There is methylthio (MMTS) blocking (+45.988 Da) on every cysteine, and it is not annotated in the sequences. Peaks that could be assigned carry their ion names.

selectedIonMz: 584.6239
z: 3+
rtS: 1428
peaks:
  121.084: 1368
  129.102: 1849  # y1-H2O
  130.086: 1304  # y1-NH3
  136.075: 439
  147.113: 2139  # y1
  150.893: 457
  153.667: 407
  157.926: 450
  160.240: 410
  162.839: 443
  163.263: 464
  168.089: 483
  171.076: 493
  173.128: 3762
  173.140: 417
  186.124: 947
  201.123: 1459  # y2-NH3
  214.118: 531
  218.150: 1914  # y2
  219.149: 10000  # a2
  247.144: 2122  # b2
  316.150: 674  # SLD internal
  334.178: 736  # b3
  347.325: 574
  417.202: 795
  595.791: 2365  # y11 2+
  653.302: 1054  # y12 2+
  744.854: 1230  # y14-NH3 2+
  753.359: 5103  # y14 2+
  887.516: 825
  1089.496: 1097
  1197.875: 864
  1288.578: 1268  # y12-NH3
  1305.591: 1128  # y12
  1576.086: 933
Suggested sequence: FVSLDTAEDRNTGQAK
Estimated confidence: 90%
Calculated monoisotopic mass: 1750.8486 Da
Share of listed intensity explained: 68%
Cleavages seen: 6 of 15
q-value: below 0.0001
From protein: Basement membrane-specific heparan sulfate proteoglycan core protein (LOC103509453, A0A3Q0ITJ2)
Order not fixed by the main ion series: F1-V2, T6-Q14

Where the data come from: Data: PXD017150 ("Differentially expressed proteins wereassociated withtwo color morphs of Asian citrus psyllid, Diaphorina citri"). Sample from Diaphorina citri. Whole psyllids cryoground, TCA/acetone precipitation, urea/TEAB resuspension, DTT reduction, MMTS alkylation, trypsin digestion, MCX SPE cleanup; LC-MS/MS on a Q Exactive. The digesting enzyme was trypsin. The mass spectrometer was Q Exactive.